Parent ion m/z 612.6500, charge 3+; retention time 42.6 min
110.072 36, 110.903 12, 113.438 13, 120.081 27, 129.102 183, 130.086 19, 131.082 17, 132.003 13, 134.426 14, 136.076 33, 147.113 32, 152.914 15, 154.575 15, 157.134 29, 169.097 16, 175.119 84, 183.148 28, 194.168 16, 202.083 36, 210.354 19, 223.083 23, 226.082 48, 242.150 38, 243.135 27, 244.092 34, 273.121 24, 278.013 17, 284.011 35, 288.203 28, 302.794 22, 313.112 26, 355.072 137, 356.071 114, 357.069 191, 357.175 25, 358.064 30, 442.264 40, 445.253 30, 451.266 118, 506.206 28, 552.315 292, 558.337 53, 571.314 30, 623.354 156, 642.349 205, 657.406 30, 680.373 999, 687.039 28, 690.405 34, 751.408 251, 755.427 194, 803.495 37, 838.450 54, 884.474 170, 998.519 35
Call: KVDVEALENSAGATYIR, good
Chemical formula: C79H130N22O28 | Theoretical neutral mass: 1834.9425 Da | Error: -7.8 ppm | Intensity explained: 68% | Backbone bonds with an ion: 13 of 16 | Taxon: Homo sapiens | Precursor neutral mass: 1834.928 Da | Residues the ladder does not order: K1-V4
Peaks accounted for: 136.076 -> immonium Y, 175.119 -> y1, 202.083 -> internal-NS, 226.082 -> internal-EN-H2O, 243.135 -> internal-LE, 244.092 -> internal-EN, 273.121 -> internal-NSA, 288.203 -> y2, 357.175 -> internal-LEN, 442.264 -> b4, 451.266 -> y3, 552.315 -> y4, 571.314 -> b5, 623.354 -> y5, 642.349 -> b6, 680.373 -> y6, 751.408 -> y7, 755.427 -> b7, 838.450 -> y8, 884.474 -> b8, 998.519 -> b9

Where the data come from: The biological source of the sample is Homo sapiens. The method of fragmentation was HCD.